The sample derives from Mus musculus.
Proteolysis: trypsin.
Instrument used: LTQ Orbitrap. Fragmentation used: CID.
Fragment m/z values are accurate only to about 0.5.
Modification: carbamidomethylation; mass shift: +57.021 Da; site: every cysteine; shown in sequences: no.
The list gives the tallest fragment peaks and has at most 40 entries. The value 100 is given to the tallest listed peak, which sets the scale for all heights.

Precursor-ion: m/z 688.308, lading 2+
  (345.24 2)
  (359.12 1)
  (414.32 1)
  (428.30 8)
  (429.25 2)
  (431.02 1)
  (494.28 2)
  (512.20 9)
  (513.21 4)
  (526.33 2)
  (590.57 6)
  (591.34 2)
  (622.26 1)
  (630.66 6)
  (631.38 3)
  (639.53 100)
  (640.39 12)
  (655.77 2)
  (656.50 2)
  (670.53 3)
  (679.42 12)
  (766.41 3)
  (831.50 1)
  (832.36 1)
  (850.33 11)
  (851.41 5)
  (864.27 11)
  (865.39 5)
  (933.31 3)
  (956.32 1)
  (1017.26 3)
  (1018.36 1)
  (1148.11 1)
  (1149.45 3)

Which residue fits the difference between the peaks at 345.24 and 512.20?
They sit 166.96 apart, and that matches serine (S) with phosphorylation (residue mass 167.00).

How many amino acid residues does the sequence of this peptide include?
It contains 11 residues.

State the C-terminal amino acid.
Lysine, symbol K.

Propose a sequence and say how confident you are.
KVMS[Phospho]PLQS[Phospho]PTK
ID confidence: secure, 98%

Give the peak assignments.
345.24 (y3+), 512.20 (y4+), 850.33 (y7+), 1017.26 (y8+), 864.27 (b7+), 414.32 (y4-H3PO4+), 1149.45 (y10-H3PO4+), 428.30 (b4-H3PO4+), 766.41 (b7-H3PO4+), 933.31 (b8-H3PO4+), 639.53 (precursor-H3PO4++), 679.42 (precursor-H2O++), 429.25 (b4-H3PO4+ isotope), 513.21 (y4+ isotope), 851.41 (y7+ isotope), 865.39 (b7+ isotope), 1018.36 (y8+ isotope)

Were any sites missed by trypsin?
The missed-cleavage count is 1, with no cut after K1.

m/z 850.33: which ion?
For m/z 850.33, the assignment is y7+: the last 7 residues (PLQSPTK), charge 1+.